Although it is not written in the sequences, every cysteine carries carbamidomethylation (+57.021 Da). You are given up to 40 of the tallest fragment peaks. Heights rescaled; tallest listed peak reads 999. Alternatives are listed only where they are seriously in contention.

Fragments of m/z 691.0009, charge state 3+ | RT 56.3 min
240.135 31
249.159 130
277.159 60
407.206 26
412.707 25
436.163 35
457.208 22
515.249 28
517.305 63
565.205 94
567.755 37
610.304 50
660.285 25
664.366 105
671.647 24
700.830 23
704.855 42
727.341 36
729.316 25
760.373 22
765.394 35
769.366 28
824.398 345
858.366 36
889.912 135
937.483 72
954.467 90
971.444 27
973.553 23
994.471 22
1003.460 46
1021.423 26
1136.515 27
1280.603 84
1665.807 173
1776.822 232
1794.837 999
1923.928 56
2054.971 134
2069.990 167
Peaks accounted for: 517.305 y4, 664.366 y5 +F, 824.398 y6 +C, 412.707 y6^2, 937.483 y7 +I, 1280.603 y10 +PDM, 769.366 y12^2 +EQ, 1665.807 y13 +K, 1794.837 y14 +E, 954.467 y15^2 +I, 277.159 b2 +YI, 1003.460 b8, 567.755 b9^2 +M, 1776.822 y14-H2O, 249.159 a2, 436.163 internal CFQ, 515.249 internal EKEQ, 565.205 internal CFQE
Assignment: YIEKEQPDMICFQELK - 99%
Modifications: only the fixed ones | Theoretical neutral mass: 2069.9802 Da | Mass error: +0.3 ppm | Explained intensity: 72% | Bond coverage: 10 of 15 | Protein match: exodeoxyribonuclease III (EDS130_LOCUS17595, A0A816C798) | Residues: 118-133 | Neutral mass: 2069.981 Da | Order not shown by the fragments: E5-Q6, P7-D8, Q13-K16

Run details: Sample: Adineta vaga. Sample details: material: whole animal soluble protein extract. The proteins underwent trypsin digestion. Instrument of acquisition: timsTOF Pro.